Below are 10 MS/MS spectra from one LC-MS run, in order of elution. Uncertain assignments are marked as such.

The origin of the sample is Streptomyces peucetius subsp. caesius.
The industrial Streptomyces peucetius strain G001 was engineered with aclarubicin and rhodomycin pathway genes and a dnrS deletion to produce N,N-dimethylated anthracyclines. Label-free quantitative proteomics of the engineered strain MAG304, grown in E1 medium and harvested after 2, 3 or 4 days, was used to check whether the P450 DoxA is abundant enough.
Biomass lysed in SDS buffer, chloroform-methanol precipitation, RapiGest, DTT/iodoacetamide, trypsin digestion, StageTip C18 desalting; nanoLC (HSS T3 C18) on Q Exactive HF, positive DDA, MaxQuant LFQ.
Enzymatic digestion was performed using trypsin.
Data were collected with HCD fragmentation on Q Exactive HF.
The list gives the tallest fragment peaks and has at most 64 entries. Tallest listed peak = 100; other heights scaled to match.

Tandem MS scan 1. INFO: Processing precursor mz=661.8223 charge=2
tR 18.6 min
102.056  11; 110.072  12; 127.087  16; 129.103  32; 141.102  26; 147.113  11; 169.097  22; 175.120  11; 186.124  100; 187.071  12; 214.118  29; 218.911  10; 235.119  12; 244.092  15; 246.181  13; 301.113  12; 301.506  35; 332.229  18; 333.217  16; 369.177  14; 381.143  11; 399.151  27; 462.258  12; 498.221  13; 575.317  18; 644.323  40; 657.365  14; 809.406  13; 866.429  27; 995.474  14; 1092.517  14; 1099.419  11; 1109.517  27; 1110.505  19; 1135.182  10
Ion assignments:
y1 147.11
y2 332.23
y5 575.32
y7 809.41
y8 866.43
y9 995.47
y10 1109.52
b2 214.12
y1-H2O 129.10
y10-NH3 1092.52
a2 186.12
int. GGE 244.09
int. NEG 301.11
immonium E 102.06
Best hit: NVNEGFSGGEK[Carbamidomethyl]K [more likely than not, 75%]

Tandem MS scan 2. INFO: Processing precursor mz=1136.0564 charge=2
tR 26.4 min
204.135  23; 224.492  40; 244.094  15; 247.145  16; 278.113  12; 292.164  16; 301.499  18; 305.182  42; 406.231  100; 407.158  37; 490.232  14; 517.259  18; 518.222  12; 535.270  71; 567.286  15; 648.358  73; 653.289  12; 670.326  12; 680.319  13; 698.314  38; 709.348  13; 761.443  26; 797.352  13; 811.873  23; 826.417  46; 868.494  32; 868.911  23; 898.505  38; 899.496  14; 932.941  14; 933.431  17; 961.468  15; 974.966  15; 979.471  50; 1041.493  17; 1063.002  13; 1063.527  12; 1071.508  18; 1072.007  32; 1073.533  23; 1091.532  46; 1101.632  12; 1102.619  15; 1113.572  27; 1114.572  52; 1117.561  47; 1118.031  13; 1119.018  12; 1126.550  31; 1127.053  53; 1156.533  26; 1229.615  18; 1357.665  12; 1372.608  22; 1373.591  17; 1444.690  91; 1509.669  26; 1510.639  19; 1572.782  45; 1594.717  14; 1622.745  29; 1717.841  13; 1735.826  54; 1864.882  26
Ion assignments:
y2 204.14
y3 305.18
y4 406.23
y5 535.27
y6 648.36
y7 761.44
y8 898.51
y10 1114.57
y11 1229.62
y12 1357.67
y13 1444.69
y14 1572.78
y18++ 1071.51
b2 292.16
b5 698.31
b6 826.42
b8 1041.49
b9 1156.53
b11 1372.61
b12 1509.67
b13 1622.75
b13++ 811.87
b14 1735.83
b15 1864.88
b15++ 932.94
y5-H2O 517.26
y12-H2O++ 670.33
y18-NH3++ 1063.00
b4-NH3 518.22
b14-H2O 1717.84
b16-NH3++ 974.97
parent-H2O++ 1126.55
parent-NH3++ 1127.05
int. NE 244.09
int. YN 278.11
int. YNE 407.16
y18++ iso1 1072.01
Best hit: KYNEYKSQDSEHLLETTGK with an M+1 precursor [almost certain, 98%]

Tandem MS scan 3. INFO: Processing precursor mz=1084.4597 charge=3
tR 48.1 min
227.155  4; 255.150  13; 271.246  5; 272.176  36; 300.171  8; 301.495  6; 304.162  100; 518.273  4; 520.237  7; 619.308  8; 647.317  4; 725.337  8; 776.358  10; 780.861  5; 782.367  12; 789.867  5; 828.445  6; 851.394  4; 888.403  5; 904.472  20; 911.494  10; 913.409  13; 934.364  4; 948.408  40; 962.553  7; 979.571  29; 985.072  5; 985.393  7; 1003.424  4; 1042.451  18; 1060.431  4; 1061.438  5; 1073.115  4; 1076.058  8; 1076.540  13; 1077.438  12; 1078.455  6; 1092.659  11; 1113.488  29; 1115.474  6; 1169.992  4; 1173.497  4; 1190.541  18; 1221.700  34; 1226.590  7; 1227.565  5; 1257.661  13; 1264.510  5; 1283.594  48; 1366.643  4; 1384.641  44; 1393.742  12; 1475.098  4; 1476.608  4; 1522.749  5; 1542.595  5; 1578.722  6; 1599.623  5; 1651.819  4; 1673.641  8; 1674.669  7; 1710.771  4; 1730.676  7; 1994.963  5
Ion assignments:
y2 304.16
y4 520.24
y5 619.31
y6 782.37
y7 913.41
y8 1042.45
y9 1113.49
y11 1283.59
y12 1384.64
y13 1578.72
y13++ 789.87
y24++ 1476.61
b2 300.17
b6 725.34
b7 888.40
b8 1003.42
b12 1542.60
b13 1673.64
b14++ 934.36
y12-H2O 1366.64
y13-H2O++ 780.86
a2 272.18
parent-H2O+++ 1078.46
Best hit: WISSNHYDC[Carbamidomethyl]SYEMH[Carbamidomethyl]TGLAEMYVTDER [highly likely, 90%]

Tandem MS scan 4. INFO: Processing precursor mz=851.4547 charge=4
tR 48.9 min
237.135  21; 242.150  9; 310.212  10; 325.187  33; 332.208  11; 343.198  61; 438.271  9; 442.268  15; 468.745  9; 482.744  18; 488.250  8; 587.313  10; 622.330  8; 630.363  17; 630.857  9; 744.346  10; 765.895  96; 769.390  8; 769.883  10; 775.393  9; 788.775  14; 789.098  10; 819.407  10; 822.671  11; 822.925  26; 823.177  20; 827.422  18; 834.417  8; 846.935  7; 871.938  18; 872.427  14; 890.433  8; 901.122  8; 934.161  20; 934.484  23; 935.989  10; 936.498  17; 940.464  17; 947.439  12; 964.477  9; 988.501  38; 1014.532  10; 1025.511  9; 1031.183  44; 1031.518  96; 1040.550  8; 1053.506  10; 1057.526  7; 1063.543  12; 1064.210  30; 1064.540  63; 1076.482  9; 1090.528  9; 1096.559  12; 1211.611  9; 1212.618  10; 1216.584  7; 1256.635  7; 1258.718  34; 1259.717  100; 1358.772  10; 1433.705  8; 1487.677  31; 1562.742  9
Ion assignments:
y6 622.33
y12 1211.61
y14++ 765.90
y16++ 871.94
y17++ 940.46
y19++ 1053.51
y22++ 1216.58
y24+++ 901.12
y26+++ 988.50
y27+++ 1031.18
y28+++ 1064.21
y29+++ 1096.56
y29++++ 822.67
b3 310.21
b4 438.27
b16++ 935.99
int. PVQ 325.19
int. PVQY 488.25
y29++++ iso1 822.93
y29++++ iso2 823.18
b16++ iso1 936.50
y27+++ iso1 1031.52
y28+++ iso1 1064.54
y12 iso1 1212.62
Best hit: LPVQYVIRPQTPEHPDYRGYAGQIAAGTFR with an M+2 precursor [highly likely, 90%]

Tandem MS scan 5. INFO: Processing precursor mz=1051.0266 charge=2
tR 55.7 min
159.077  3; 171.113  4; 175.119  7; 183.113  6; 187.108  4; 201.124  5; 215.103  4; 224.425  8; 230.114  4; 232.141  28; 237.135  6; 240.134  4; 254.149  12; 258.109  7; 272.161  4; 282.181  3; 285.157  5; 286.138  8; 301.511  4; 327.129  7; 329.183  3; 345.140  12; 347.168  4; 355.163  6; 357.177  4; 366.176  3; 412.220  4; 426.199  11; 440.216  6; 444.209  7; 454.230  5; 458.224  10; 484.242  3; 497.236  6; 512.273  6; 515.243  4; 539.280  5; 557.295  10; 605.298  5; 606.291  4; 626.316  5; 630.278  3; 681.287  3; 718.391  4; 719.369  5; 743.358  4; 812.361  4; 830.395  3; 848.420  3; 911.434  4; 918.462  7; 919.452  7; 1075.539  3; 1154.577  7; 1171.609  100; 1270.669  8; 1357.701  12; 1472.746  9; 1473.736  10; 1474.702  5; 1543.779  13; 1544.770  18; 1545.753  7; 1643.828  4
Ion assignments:
y1 175.12
y2 232.14
y3 347.17
y6 606.29
y7 719.37
y8 848.42
y9 919.45
y11 1075.54
y15 1473.74
y16 1544.77
y17 1643.83
b2 201.12
b3 272.16
b5 458.22
b6 557.30
b8 743.36
b9 830.40
y12-H2O 1154.58
b2-H2O 183.11
b3-H2O 254.15
b5-H2O 440.22
b6-H2O 539.28
int. SAA 230.11
int. AAD 258.11
int. ADV 286.14
int. SAAD 345.14
int. AADV 357.18
int. PGVAE 454.23
Best hit: LSAADVADSVPGVAELSATN[Deamidated]GR [highly likely, 95%]

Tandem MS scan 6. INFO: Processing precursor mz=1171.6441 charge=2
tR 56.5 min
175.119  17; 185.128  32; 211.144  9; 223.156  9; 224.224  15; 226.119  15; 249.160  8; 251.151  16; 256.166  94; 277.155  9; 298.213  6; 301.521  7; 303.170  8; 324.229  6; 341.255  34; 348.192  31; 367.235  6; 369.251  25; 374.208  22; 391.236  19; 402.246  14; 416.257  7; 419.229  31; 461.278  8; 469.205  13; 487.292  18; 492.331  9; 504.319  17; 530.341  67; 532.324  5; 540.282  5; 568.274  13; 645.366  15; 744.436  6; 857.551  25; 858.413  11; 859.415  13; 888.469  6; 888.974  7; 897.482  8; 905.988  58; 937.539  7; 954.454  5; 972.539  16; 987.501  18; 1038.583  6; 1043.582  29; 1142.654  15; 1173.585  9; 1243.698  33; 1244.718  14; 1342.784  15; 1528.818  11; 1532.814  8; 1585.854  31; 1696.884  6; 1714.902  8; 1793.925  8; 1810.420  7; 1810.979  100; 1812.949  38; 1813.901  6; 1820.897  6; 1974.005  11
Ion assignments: no assignments
Best hit: none found

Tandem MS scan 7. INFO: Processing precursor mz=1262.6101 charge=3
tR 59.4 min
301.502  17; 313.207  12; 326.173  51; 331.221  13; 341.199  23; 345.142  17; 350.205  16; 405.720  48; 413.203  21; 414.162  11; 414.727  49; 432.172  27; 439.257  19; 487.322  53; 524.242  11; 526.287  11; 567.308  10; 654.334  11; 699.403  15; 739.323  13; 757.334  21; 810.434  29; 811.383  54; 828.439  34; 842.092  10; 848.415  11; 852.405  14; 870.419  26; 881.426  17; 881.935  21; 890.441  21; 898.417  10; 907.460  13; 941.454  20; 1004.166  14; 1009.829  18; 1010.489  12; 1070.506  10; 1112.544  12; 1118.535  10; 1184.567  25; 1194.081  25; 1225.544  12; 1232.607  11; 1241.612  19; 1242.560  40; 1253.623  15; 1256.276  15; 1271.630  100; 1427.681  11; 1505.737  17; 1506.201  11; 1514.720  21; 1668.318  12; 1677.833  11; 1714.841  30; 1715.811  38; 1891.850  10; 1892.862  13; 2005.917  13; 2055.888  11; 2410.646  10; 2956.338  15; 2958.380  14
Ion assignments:
y2 331.22
y3 487.32
y5 699.40
y5++ 350.21
y6 828.44
y6++ 414.73
y15++ 890.44
y22++ 1271.63
b3 345.14
b4 432.17
b7 757.33
b8 870.42
b9 941.45
b10 1070.51
b12 1242.56
b18 1891.85
b28 2956.34
y2-H2O 313.21
y5-H2O++ 341.20
y6-H2O 810.43
y6-H2O++ 405.72
y15-H2O++ 881.43
y15-NH3++ 881.94
y19-NH3++ 1112.54
y27-NH3++ 1505.74
y30-NH3++ 1668.32
b4-H2O 414.16
b7-H2O 739.32
b8-H2O 852.41
b12-NH3 1225.54
parent-NH3+++ 1256.28
int. PLD 326.17
int. SPLD 413.20
int. PLDL 439.26
b18 iso1 1892.86
Best hit: SEQSPLDLAEGDPFGPHNLPYGVFTTADEPDRRR with an M+2 precursor [highly likely, 90%]

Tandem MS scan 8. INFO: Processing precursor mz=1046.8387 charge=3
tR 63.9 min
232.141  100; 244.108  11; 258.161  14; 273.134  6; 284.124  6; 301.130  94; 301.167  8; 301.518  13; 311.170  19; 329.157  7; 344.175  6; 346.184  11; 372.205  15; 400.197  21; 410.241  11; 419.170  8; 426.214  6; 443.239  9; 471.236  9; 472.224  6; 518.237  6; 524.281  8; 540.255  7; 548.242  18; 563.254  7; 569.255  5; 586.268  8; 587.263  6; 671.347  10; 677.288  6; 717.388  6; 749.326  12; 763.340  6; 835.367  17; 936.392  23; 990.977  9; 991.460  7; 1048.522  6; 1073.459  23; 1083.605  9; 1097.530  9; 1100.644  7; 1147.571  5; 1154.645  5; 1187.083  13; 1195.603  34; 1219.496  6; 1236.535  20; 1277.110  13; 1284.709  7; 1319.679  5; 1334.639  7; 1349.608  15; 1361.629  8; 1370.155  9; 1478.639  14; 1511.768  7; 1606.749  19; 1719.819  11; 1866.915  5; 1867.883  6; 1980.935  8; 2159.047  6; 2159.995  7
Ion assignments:
y2 232.14
y5 548.24
y6 677.29
y8 835.37
y9 936.39
y10 1073.46
y11 1236.54
y12 1349.61
y13 1478.64
y14 1606.75
y15 1719.82
y16 1866.92
y17 1980.94
y17++ 990.98
y19++ 1097.53
y21++ 1195.60
y22++ 1277.11
y23++ 1334.64
y24++ 1370.16
b3 301.13
b4 400.20
b5 471.24
b6 586.27
b7 749.33
y3-H2O 329.16
y11-NH3 1219.50
y24-NH3++ 1361.63
b21-H2O++ 1187.08
a3 273.13
a4 372.21
a5 443.24
int. GW 244.11
int. PVN 311.17
int. PVNV 410.24
int. PVNVN 524.28
int. PVNVNF 671.35
Best hit: GGWVADYPVNVNFIKELYHTSAESNN[Deamidated]GR [more likely than not, 75%]; or GGWVADYPVNVNFIKELYHTSAESN[Deamidated]NGR [less likely, 25%]

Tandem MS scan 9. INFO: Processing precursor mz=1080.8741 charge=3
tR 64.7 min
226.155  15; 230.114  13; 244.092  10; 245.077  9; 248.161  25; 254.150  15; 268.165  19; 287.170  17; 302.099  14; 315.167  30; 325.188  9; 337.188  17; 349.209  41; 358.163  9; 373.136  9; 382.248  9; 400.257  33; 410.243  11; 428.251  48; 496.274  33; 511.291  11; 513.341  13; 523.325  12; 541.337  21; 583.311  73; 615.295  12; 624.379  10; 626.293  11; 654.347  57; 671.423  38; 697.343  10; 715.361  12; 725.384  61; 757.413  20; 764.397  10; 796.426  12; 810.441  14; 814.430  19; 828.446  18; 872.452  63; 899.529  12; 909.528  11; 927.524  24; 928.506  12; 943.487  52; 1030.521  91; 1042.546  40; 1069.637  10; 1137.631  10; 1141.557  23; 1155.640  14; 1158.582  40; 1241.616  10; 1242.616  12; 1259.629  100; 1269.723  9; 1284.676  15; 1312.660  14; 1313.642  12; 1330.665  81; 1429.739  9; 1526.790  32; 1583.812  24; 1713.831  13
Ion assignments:
y2 248.16
y3 349.21
y4 496.27
y5 583.31
y6 654.35
y7 725.38
y8 872.45
y9 943.49
y10 1030.52
y11 1158.58
y12 1259.63
y13 1330.67
y14 1429.74
y15 1526.79
y16 1583.81
b4 315.17
b5 428.25
b6 541.34
b8 757.41
b9 828.45
b10 927.52
b11 1042.55
b12 1155.64
b13 1284.68
b18 1713.83
y11-NH3 1141.56
y12-H2O 1241.62
y13-H2O 1312.66
y13-NH3 1313.64
b5-H2O 410.24
b6-H2O 523.33
b7-H2O 624.38
b9-H2O 810.44
a4 287.17
a5 400.26
a6 513.34
int. TQ 230.11
int. AGD 244.09
int. DE 245.08
int. GPV 254.15
int. PVA 268.17
int. GDE 302.10
int. GPVA 325.19
int. DLE 358.16
int. EAGD 373.14
y12-H2O iso1 1242.62
Best hit: IGSGIITDAVDLEAGDEGPVATQSAFAASFTTK with an M+1 precursor [almost certain, 99%]

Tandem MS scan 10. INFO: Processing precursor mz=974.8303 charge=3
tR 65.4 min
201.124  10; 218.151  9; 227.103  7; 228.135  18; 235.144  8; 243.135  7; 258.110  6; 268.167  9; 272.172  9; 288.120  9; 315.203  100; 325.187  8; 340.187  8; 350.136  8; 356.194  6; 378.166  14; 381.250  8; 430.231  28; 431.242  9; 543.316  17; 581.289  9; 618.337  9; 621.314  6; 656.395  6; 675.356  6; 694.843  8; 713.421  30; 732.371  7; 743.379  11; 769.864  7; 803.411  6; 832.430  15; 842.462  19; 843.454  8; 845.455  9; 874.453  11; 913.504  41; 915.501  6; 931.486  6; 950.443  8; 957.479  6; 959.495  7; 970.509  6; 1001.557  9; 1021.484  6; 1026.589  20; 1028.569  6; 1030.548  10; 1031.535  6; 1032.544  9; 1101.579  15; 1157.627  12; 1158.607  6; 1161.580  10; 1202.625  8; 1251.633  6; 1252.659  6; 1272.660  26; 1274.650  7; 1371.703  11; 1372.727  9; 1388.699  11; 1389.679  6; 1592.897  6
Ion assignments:
y2 218.15
y3 315.20
y4 430.23
y5 543.32
y6 656.40
y7 713.42
y8 842.46
y9 913.50
y10 1026.59
y11 1157.63
y12 1272.66
y13 1371.70
y15++ 832.43
b2 228.14
b3 325.19
b6 675.36
b7 732.37
b8 845.46
b9 959.50
b10 1030.55
b11 1101.58
b12 1202.63
b14 1388.70
b14++ 694.84
y2-NH3 201.12
b13-H2O++ 621.31
int. AEG 258.11
int. TGE 288.12
int. GEY 350.14
int. GLNA 356.19
int. YVD 378.17
int. PVGH[Carbamidomethyl]GL 618.34
Best hit: NLPVGH[Carbamidomethyl]GLNAATGEYVDMIAEGIIDPAK [more likely than not, 65%]